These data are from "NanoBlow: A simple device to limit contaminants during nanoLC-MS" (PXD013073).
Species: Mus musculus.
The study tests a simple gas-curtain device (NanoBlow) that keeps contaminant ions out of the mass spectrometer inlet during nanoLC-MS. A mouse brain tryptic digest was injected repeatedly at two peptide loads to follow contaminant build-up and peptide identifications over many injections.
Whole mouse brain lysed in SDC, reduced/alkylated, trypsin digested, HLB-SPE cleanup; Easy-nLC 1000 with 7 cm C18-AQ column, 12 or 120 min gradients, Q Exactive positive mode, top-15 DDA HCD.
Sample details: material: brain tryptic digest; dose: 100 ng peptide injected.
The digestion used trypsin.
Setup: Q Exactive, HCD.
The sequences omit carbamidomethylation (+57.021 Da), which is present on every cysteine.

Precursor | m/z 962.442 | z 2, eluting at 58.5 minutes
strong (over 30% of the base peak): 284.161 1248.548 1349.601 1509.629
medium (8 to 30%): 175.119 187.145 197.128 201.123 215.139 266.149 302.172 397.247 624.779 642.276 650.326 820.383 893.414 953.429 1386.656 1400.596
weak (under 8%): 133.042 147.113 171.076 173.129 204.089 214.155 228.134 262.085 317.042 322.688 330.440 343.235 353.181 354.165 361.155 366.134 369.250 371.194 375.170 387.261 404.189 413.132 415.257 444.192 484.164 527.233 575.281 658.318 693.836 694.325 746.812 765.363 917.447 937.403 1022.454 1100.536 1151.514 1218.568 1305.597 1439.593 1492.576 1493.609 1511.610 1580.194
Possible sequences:
* LTSICTPEEQDFVNDR	99%
Theoretical neutral mass: 1922.8680 Da; Bond coverage: 10 of 15; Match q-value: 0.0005; Protein: Brevican core protein (Bcan, Q61361); Position in protein: 699-714; Residues the ladder does not order: L1-T2, P7-E8, Q10-D11, F12-V13, N14-D15
Fragment annotation: 133.042 imm C(cam); 173.129 internal SI-CO; 175.119 y1; 187.145 a2; 197.128 b2-H2O; 201.123 internal SI; 215.139 b2; 262.085 internal CT; 284.161 b3-H2O; 302.172 b3; 361.155 internal SIC; 375.170 internal ICT; 387.261 a4; 397.247 b4-H2O; 404.189 y3; 415.257 b4; 575.281 b5; 624.779 y10²⁺; 650.326 y5; 658.318 b6-H2O; 746.812 y12-NH3²⁺; 893.414 y7; 953.429 prec-H2O²⁺; 1022.454 y8; 1248.548 y10; 1349.601 y11; 1509.629 y12